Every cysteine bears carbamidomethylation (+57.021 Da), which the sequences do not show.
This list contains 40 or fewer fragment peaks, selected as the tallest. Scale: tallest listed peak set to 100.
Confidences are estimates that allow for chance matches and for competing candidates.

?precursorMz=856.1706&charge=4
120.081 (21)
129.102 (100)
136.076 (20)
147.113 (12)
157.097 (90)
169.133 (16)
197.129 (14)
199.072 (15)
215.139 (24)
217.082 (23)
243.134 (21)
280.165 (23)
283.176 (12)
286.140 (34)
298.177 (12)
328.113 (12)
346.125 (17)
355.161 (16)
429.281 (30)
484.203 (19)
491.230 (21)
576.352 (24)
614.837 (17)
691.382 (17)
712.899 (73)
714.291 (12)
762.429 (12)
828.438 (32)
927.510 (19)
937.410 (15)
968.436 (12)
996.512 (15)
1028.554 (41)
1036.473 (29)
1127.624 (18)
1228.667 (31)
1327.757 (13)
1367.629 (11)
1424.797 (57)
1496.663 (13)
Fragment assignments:
y1 +K: 147.113
y4 +PGK: 429.281
y5 +F: 576.352
y6 +D: 691.382
y7 +H: 828.438
y8 +V: 927.510
y9 +T: 1028.554
y10 +V: 1127.624
y11 +T: 1228.667
y11++: 614.837
y12 +V: 1327.757
y13 +P: 1424.797
y13++: 712.899
y14++ +V: 762.429
b1 +[Carbamyl]-L: 157.097
b2 +E: 286.140
y5-NH3++: 280.165
y19-H2O++: 996.512
b3-H2O: 355.161
b4-H2O: 484.203
b6-H2O: 714.291
a1: 129.102
internal VP-CO: 169.133
internal VP: 197.129
internal ES-H2O: 199.072
internal LE-CO: 215.139
internal ES: 217.082
internal LE: 243.134
internal PGK: 283.176
internal PVT: 298.177
internal ESE-H2O: 328.113
internal ESE: 346.125
imm. F: 120.081
Proposed sequence: [Carbamyl]-LESEETMVLEAHDAQGDVPVTVTVHDFPGKK [0.40]; else another sequence or form [0.60]

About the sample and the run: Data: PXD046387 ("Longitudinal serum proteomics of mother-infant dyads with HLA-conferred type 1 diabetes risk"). Source species: Homo sapiens. Serum proteomes were profiled longitudinally in mother-infant dyads with HLA-conferred type 1 diabetes susceptibility, where infants were weaned to extensively hydrolyzed or regular infant formula. Maternal samples were taken in pregnancy, at delivery and postpartum, and infant samples from cord blood onward, to study feeding effects, dyad correlations and perinatal and age-related changes. Experimental condition: material: serum; clinical group: HLA-conferred type 1 diabetes risk; time: time of delivery. The proteins had been digested by trypsin. The measurements used Q Exactive HF as the mass spectrometer and HCD for fragmentation.